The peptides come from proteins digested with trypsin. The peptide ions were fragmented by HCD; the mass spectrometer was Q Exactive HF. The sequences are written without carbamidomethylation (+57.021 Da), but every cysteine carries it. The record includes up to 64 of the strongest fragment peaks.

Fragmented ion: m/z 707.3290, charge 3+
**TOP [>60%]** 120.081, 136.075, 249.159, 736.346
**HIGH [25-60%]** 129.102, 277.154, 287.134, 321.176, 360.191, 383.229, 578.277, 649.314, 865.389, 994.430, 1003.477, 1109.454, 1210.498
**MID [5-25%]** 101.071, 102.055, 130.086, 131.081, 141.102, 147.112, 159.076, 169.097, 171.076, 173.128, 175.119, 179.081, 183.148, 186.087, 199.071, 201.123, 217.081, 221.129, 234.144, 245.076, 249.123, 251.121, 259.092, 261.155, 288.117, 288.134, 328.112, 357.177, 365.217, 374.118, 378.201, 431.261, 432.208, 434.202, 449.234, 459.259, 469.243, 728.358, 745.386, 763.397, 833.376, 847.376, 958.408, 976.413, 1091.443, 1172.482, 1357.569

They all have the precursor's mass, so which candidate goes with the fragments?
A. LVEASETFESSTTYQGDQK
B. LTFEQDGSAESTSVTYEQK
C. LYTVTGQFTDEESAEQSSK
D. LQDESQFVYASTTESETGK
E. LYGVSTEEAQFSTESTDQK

Result: C, LYTVTGQFTDEESAEQSSK.

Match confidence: 0.99
Peak identities: 101.071 imm Q | 102.055 imm E | 120.081 imm F | 129.102 y1-H2O+ | 130.086 y1-NH3+ | 131.081 int TG-CO | 136.075 imm Y | 147.112 y1+ | 159.076 int TG | 173.128 int TV-CO | 186.087 int GQ | 199.071 int TD-H2O | 201.123 int TV | 217.081 int TD | 221.129 int FT-CO | 234.144 y2+ | 245.076 int DE | 249.123 int FT | 249.159 a2+ | 259.092 int EE | 277.154 b2+ | 287.134 int TGQ | 288.117 int ESA | 321.176 y3+ | 360.191 b3-H2O+ | 374.118 int DEE | 378.201 b3+ | 432.208 y4-NH3+ | 434.202 int TGQF | 449.234 y4+ | 459.259 b4-H2O+ | 578.277 y5+ | 649.314 y6+ | 736.346 y7+ | 745.386 b7-H2O+ | 763.397 b7+ | 847.376 y8-H2O+ | 865.389 y8+ | 976.413 y9-H2O+ | 994.430 y9+ | 1091.443 y10-H2O+ | 1109.454 y10+ | 1210.498 y11+ | 1357.569 y12+